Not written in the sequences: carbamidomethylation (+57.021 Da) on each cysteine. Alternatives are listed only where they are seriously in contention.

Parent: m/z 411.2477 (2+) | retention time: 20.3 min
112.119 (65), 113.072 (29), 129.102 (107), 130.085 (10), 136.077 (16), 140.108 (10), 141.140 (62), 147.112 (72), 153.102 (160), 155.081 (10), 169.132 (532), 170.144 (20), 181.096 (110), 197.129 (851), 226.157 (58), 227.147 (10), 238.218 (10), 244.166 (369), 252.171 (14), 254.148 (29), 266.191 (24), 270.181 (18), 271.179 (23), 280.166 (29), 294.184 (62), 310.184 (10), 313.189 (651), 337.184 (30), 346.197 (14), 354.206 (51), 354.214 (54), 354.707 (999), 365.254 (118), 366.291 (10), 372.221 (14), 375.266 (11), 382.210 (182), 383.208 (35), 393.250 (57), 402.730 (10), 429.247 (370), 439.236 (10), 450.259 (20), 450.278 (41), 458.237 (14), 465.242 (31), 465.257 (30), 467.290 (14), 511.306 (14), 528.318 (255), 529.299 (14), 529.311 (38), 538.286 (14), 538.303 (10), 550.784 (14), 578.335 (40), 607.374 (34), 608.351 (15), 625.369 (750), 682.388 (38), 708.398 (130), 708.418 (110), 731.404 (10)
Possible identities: {"[Delta:H(2)C(2)]-LGPVGQPK": "50%"}
Peaks accounted for: y1-H2O at 129.10 | y1-NH3 at 130.09 | b1 at 140.11 | y1 at 147.11 | GP internal at 155.08 | a2 at 169.13 | b2 at 197.13 | y2-H2O at 226.16 | y2 at 244.17 | GPV internal at 254.15 | a3 at 266.19 | b3 at 294.18 | y6(2+) at 313.19 | y3-H2O at 354.21 | a4 at 365.25 | y3 at 372.22 | PVGQ internal at 382.21 | PVGQ internal M+1 at 383.21 | b4 at 393.25 | p-NH3(2+) at 402.73 | y4 at 429.25 | b5 at 450.28 | y5 at 528.32 | b6 at 578.34 | y6-NH3 at 608.35 | y6 at 625.37 | y7 at 682.39

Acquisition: The sample was taken from Vitis vinifera. Proteins were subjected to digestion with trypsin. Mass spectrometer used: TripleTOF 6600.